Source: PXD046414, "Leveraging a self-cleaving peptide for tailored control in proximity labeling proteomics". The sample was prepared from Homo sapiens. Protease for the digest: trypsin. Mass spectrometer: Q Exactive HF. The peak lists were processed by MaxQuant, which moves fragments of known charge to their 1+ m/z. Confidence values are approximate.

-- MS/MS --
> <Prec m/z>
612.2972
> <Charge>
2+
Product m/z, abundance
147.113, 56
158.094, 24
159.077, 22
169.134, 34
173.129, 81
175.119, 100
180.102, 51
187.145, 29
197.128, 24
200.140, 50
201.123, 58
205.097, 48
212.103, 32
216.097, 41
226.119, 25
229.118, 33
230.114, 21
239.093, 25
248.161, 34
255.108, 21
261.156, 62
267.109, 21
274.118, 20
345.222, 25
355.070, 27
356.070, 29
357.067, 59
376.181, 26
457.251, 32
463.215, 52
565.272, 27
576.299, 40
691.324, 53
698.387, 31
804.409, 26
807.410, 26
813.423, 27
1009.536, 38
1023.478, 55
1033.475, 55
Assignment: FGTNIDLSDNK
Match probability: 99%
Modified residues: none; Calculated monoisotopic mass: 1222.5830 Da; Error: -2.6 ppm; Intensity explained: 24%; Bond coverage: 8 of 10; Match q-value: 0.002; Protein's organism: Homo sapiens; Measured neutral mass: 1222.580 Da
Ions assigned: y1 +K (147.113), y2 +N (261.156), y3 +D (376.181), y4 +S (463.215), y5 +L (576.299), y6 +D (691.324), y7 +I (804.409), b2 +FG (205.097)